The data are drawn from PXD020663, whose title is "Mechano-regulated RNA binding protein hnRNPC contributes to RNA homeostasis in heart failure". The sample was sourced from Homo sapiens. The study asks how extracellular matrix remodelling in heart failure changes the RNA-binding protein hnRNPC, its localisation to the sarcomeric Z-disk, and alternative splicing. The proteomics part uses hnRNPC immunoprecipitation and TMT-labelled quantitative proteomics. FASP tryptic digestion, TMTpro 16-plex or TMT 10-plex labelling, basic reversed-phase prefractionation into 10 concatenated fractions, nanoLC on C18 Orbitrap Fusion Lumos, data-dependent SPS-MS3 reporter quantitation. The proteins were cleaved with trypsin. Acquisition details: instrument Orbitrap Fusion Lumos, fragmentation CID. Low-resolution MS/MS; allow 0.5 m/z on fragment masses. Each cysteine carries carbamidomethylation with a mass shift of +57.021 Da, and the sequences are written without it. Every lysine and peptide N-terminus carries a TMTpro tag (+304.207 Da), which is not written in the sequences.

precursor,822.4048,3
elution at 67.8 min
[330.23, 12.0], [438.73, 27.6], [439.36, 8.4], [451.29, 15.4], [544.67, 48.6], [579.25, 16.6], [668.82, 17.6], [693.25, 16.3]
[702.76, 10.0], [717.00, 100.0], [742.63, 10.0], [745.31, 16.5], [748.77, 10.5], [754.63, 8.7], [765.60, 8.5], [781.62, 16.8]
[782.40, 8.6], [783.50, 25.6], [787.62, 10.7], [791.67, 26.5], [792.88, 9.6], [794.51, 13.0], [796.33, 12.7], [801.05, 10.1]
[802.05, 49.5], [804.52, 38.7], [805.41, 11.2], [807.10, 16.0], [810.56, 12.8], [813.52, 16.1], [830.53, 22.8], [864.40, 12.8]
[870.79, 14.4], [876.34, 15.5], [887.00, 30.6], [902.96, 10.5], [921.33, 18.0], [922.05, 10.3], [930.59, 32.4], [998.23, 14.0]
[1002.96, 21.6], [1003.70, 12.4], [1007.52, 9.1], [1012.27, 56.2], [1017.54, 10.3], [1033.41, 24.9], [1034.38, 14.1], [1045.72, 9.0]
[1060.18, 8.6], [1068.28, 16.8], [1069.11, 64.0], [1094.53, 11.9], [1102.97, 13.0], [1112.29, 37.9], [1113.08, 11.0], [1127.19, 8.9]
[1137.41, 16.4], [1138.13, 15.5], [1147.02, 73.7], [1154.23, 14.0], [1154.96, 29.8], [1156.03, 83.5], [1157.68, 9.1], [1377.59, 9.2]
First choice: NWRDPDQTDGLGLSYLSSH
Match probability: 0.99
Formula: C101[13C]7H162N28[15N]2O36
Precursor mass error: -0.7 ppm
Intensity explained: 49%
Backbone bonds with an ion: 12 of 18
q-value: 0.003
Taxon: Homo sapiens
Observed mass: 2464.193 Da
Peptide ends: one end was not made by the enzyme
Order taken from the database: N1-D4, P5-D6, Q7-D9
Peak assignments: b9++ = 717.00; b18++ = 1156.03; b18-H2O++ or b18-NH3++ = 1147.02; b15++ = 1012.27; b11++ = 802.05; b6++ = 544.67; b17++ = 1112.29; b14++ = 930.59; b13++ = 887.00; b4++ = 438.73; y10 = 1033.41; b12++ = 830.53; b10++ = 745.31; y6 = 693.25; b4 = 876.34; y10 M+1 = 1034.38; y3 = 330.23; y13 = 1377.59